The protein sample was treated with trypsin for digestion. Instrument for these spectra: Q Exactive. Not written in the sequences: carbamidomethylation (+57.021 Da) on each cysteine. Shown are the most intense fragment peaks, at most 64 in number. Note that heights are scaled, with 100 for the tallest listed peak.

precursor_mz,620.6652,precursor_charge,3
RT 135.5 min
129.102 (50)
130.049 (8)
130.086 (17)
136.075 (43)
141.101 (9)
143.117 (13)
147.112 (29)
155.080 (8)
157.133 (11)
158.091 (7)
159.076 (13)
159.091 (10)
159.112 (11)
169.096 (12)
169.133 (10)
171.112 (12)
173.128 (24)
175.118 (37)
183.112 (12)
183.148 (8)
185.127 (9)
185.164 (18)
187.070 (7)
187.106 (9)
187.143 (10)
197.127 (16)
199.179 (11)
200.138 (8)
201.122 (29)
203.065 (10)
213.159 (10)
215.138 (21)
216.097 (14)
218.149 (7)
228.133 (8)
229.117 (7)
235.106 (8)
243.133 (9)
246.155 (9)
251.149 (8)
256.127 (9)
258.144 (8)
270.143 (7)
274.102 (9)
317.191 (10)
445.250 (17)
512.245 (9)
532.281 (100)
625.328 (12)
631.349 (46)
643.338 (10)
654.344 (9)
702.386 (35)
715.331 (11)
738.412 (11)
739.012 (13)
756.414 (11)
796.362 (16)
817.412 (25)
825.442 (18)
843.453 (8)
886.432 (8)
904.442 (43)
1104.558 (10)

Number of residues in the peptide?
The peptide has 20 residues.

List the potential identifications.
TGLGGGSLLSLSDAVSQAAR
P(correct): 99%

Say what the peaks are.
internal-GL-CO (143.117), y1-NH3 (158.091), b2 (159.076), internal-VS-CO (159.112), internal-VS-H2O (169.096), internal-GL (171.112), internal-SL-CO (173.128), y1 (175.118), internal-SL-H2O (183.112), internal-DA (187.070), internal-VS (187.106), internal-SL (201.122), internal-SD (203.065), internal-SQ (216.097), internal-GLG (228.133), y2 (246.155), internal-GSL (258.144), internal-SDA (274.102), y3 (317.191), y4 (445.250), b7-H2O (512.245), y5 (532.281), b8-H2O (625.328), y6 (631.349), b8 (643.338), y7 (702.386), b9-H2O (738.412), b9 (756.414), y8 (817.412), b10-H2O (825.442), b10 (843.453), y9-H2O (886.432), y9 (904.442), y11 (1104.558)

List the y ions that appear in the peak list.
y1, y2, y3, y4, y5, y6, y7, y8, y9 and y11.

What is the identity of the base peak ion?
The identity of the m/z 532.281 peak is y5: the last 5 residues (SQAAR), charge 1+.